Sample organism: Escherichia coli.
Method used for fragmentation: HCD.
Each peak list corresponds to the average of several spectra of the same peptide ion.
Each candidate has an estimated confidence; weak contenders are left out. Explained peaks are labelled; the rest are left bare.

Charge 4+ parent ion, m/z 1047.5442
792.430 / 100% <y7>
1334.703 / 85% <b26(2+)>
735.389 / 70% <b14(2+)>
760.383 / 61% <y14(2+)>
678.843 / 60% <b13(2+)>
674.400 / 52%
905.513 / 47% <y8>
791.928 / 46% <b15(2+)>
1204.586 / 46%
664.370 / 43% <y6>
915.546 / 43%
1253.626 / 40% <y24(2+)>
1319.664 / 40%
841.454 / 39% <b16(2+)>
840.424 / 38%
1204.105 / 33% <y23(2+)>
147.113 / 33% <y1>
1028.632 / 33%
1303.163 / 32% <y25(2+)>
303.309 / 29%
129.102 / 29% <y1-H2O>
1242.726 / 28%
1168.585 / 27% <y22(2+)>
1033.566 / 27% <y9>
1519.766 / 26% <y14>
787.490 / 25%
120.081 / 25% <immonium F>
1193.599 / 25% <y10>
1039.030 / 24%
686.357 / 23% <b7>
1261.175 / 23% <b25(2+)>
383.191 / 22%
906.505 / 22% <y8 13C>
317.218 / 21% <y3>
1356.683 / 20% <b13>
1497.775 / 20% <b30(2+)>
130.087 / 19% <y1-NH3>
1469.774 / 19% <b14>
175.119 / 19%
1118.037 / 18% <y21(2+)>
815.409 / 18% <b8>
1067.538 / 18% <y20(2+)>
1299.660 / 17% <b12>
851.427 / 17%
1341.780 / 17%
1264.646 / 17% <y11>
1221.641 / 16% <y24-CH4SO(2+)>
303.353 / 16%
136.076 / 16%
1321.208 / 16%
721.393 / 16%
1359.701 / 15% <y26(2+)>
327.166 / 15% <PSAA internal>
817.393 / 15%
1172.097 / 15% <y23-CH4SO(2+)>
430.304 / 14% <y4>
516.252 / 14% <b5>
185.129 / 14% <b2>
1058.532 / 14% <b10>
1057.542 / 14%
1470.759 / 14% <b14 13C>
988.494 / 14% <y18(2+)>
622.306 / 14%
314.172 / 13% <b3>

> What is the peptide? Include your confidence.
AIEMAGIEKDQIGLIVVATTSATHAFPSAAC[Carbamidomethyl]QIQSM[Oxidation]LGIK
Reliability: secure

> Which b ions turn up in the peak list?
b2, b3, b5, b7, b8, b10, b12, b13, b14, b15, b16, b25, b26 and b30.

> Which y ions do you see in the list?
y1, y3, y4, y6, y7, y8, y9, y10, y11, y14, y18, y20, y21, y22, y23, y24, y25 and y26.

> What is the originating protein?
Beta-ketoacyl-[acyl-carrier-protein] synthase III (fabH, P0A6R0), residues 62 to 101.

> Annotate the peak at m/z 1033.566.
The peak at m/z 1033.566 is assigned to y9, which represents the last 9 residues (QIQSMLGIK), charge 1+.